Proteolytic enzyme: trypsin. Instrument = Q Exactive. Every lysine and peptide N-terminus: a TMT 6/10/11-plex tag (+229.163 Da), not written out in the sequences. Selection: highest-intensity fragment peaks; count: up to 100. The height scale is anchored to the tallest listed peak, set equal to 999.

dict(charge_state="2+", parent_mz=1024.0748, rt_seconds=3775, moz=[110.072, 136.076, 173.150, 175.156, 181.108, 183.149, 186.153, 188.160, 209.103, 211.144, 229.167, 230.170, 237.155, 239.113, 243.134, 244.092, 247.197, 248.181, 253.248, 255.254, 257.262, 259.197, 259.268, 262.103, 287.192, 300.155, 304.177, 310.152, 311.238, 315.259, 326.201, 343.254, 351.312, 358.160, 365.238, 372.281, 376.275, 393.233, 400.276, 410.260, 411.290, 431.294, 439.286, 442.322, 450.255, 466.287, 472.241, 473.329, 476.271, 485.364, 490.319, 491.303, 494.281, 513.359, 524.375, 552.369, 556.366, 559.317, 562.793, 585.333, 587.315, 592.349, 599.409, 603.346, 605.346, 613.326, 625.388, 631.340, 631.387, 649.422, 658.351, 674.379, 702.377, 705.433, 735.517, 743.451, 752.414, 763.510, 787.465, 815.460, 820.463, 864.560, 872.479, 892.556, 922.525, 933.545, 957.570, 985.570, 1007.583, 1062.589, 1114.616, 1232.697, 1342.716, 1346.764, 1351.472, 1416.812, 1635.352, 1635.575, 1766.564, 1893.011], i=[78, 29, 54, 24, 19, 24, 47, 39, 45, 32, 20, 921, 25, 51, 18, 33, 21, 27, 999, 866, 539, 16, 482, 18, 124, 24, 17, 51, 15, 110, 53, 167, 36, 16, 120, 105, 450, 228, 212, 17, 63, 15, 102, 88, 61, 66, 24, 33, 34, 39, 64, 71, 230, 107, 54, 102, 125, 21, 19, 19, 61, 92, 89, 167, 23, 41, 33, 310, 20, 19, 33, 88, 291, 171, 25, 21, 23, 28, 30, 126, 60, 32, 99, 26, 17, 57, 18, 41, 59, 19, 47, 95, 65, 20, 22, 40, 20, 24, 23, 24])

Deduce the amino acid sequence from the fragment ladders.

For precursor m/z 1024.0748 and charge 2+: neutral mass 2046.135 Da.

Reading from the C-terminal end, the y series starts at water plus a proton (19.018):
y1 376.275: +357.257 = K(+229.16)
y2 491.303: +115.028 = D
y3 592.349: +101.046 = T
y4 705.433: +113.084 = L/I
y5 820.463: +115.030 = D
y6 933.545: +113.082 = L/I
y7 1062.589: +129.044 = E
y9 1232.697: +170.108 = a gap that could be A + V, or G + L/I
y11 1416.812: +184.115 = a gap that could be A + L/I
Subtract the last y ion from the whole peptide (MH+): 630.33 = residues left unassigned

b ions read from the N-terminal end; the starting point is a proton (1.007):
b1 393.233: +392.226 = Y with the terminal +229.16
b2 494.281: +101.048 = T
b3 631.340: +137.059 = H
b4 702.377: +71.037 = A
b5 815.460: +113.083 = L/I
b6 872.479: +57.019 = G
b7 985.570: +113.091 = L/I
b8 1114.616: +129.046 = E
b10 1342.716: +228.100 = a gap that could be D + L/I, or E + V, or M + P, or N + N

The matching peptide is YTHALGLELDLTDK; 2046.140 Da is its calculated mass. Telling L from I takes more than these masses.

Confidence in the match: 99%
Identified fragments: 376.275 [y1], 491.303 [y2], 592.349 [y3], 705.433 [y4], 820.463 [y5], 933.545 [y6], 1062.589 [y7], 1232.697 [y9], 1416.812 [y11], 393.233 [b1], 494.281 [b2], 631.340 [b3], 702.377 [b4], 815.460 [b5], 872.479 [b6], 985.570 [b7], 1114.616 [b8], 1342.716 [b10], 476.271 [b2-H2O], 613.326 [b3-H2O], 605.346 [b9-H2O++], 365.238 [a1], 466.287 [a2], 603.346 [a3], 674.379 [a4], 787.465 [a5], 957.570 [a7], 300.155 [internal-GLE], 310.152 [internal-THA], 358.160 [internal-ELD], 110.072 [Imm-H], 136.076 [Imm-Y], 230.170 [tag ion]